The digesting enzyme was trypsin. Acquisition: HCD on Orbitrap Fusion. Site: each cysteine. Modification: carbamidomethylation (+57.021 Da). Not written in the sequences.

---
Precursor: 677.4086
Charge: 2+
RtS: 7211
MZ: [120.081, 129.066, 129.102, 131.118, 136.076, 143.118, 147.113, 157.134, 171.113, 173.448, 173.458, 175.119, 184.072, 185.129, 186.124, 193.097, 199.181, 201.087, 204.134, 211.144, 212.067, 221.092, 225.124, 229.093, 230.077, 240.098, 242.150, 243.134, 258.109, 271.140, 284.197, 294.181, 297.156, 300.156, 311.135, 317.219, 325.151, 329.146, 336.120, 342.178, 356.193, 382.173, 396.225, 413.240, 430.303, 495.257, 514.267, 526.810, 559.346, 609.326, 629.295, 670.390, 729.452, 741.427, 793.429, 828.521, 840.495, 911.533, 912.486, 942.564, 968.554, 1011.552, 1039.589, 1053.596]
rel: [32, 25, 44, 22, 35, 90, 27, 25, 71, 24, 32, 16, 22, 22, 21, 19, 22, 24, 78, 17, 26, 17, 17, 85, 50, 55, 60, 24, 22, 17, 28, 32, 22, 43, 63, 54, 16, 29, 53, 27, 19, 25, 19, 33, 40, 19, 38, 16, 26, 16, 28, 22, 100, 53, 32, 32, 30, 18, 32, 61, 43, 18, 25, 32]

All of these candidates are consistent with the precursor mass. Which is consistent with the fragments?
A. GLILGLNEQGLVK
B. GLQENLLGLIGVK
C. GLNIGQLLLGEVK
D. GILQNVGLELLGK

D, that is, GILQNVGLELLGK. Per candidate, the matched b and y ions number 3 for A, 2 for B, 2 for C and 10 for D.

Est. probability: 0.99
Matched peaks: y(1) (147.11), y(2) (204.13), y(3) (317.22), y(4) (430.30), y(5) (559.35), y(7) (729.45), y(8) (828.52), y(9) (942.56), b(2) (171.11), b(3) (284.20), y(1)-H2O (129.10), y(2)-H2O (186.12), y(10)-NH3 (1053.60), y(10)-H2O^2+ (526.81), a(2) (143.12), int(NVG) (271.14), int(GLE) (300.16), int(QNV) (342.18), int(LQN) (356.19), int(GLEL) (413.24)